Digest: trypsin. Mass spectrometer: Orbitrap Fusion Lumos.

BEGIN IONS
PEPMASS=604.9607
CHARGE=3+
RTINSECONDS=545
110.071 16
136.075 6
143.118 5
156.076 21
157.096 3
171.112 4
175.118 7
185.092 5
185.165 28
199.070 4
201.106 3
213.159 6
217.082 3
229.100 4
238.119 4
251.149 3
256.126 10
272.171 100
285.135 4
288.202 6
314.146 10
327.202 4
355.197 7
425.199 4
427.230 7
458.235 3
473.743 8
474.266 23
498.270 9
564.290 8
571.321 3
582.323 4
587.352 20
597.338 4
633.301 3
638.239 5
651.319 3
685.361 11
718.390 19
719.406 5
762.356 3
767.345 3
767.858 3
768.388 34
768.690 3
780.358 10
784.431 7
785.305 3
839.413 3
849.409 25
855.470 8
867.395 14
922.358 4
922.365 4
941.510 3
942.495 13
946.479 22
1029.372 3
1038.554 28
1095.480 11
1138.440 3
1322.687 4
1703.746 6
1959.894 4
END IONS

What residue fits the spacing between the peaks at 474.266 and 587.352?
The residue mass of leucine or isoleucine (L/I) is 113.084, which matches the gap of 113.086.

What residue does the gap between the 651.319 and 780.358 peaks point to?
A difference of 129.039 is observed; it matches glutamate (E), residue mass 129.043.

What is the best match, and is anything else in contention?
HLQQGSESPMMIGELR
Certainty: firm

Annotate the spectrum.
imm H = 110.071, y1 = 175.118, b2 = 251.149, y2 = 288.202, QQG internal = 314.146, b8-18^2 = 425.199, LQQG internal = 427.230, y8^2 = 473.743, y4 = 474.266, b5 = 564.290, y5 = 587.352, b6-18 = 633.301, b6 = 651.319, y6 = 718.390, b7-18 = 762.356, b7 = 780.358, b8 = 867.395, y8 = 946.479, b10 = 1095.480

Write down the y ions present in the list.
y1, y2, y4, y5, y6 and y8.